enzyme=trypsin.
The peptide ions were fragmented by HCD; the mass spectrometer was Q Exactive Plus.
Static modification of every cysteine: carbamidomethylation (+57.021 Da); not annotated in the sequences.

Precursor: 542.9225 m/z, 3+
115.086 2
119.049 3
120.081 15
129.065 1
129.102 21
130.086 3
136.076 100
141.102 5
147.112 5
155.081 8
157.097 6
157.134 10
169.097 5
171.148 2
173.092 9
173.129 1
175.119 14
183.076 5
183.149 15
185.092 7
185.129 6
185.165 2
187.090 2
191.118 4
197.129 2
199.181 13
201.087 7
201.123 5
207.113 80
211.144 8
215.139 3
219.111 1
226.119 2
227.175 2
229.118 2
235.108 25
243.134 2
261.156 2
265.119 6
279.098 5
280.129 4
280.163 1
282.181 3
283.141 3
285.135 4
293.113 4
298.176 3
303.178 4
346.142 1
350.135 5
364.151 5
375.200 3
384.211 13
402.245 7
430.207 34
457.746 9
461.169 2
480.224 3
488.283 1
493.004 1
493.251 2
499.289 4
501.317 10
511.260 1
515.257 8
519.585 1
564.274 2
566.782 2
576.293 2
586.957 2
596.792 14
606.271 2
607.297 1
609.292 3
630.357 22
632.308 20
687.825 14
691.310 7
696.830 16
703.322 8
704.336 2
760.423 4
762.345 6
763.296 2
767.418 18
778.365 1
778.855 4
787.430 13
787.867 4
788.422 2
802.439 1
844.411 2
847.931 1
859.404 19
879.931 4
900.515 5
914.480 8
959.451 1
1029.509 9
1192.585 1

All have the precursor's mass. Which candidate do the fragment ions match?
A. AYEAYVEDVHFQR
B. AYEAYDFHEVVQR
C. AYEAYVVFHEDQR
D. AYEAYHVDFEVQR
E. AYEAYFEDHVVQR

The answer is B. How many b and y ions does each candidate match? 11 for A, 18 for B, 11 for C, 12 for D and 13 for E.

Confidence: very strong
Explained peaks:
y1	175.119
y2	303.178
y3	402.245
y4	501.317
y5	630.357
y6	767.418
y6^2	384.211
y7	914.480
y7^2	457.746
y8	1029.509
y8^2	515.257
y9	1192.585
y9^2	596.792
y10^2	632.308
y11^2	696.830
y12^2	778.365
b2	235.108
b3	364.151
y11-18^2	687.825
b3-18	346.142
a2	207.113
int EA-28	173.092
int EA-18	183.076
int EA	201.087
int EV-28	201.123
int EV	229.118
int YE-28	265.119
int YD	279.098
int FH	285.135
int YE	293.113
int AYD	350.135
immonium F	120.081
immonium Y	136.076
Likely co-fragmented peptide: SPIGELINNK/2 at m/z 542.80, with y1 147.112, b2 185.092, y2 261.156, b3 298.176, y3 375.200, y4 488.283, y7 787.430, y8 900.515